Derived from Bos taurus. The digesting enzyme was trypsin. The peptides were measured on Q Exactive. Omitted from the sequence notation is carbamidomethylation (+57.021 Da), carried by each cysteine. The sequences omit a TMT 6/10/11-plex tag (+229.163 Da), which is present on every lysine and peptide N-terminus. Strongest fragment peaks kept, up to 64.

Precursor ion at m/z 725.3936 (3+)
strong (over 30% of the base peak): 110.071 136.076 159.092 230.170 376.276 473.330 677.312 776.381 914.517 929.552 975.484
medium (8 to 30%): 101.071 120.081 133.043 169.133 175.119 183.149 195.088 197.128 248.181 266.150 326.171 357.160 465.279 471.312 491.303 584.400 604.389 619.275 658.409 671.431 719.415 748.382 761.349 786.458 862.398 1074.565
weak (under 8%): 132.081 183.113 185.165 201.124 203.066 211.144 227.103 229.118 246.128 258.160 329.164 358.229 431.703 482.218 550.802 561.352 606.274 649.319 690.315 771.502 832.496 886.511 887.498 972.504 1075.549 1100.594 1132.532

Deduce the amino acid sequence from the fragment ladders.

The neutral mass of the precursor (m/z 725.3936, 3+) is 2173.159 Da.

y ions: C-terminus first, starting mass water plus a proton (19.018):
y1 376.276: +357.258 = K(+229.16)
y2 491.303: +115.027 = D
y3 604.389: +113.086 = L/I
y4 719.415: +115.026 = D
y5 832.496: +113.081 = L/I
y6 929.552: +97.056 = P
From the last y ion up to MH+: 1244.61 = an unassigned stretch

b series | from N-terminus | start H+ (1.007):
b? 606.274: +605.267 = an unassigned stretch
b? 677.312: +71.038 = A
b? 776.381: +99.069 = V
b? 972.504: +196.123 = perhaps P + V (order unknown)
b? 1132.532: +160.028 = C(+57.02)

Between the cleavages of b 1132.532 and y 929.552, by the precursor mass: 113.09 = L/I

Combined: [605.267]AV[196.123]CLPLDLDK. These steps give only the mass of each gap. Each L may be isoleucine.

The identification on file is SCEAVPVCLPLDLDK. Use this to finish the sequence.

605.267 Da is (+229.16)-SC(+57.02)E, whose residues add up to 605.268.
196.123 Da is PV, whose residues add up to 196.121.
Its calculated mass is 2173.153 Da, and the precursor gives 2173.159.

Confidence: 99%
Interpreted peaks: 133.043 immonium C(cam), 230.170 intact tag, 326.171 internal PLD, 357.160 internal PVC, 376.276 y1, 465.279 y6^2, 491.303 y2, 604.389 y3, 606.274 b3, 649.319 a4, 677.312 b4, 719.415 y4, 748.382 a5, 776.381 b5, 832.496 y5, 929.552 y6, 972.504 b7, 1132.532 b8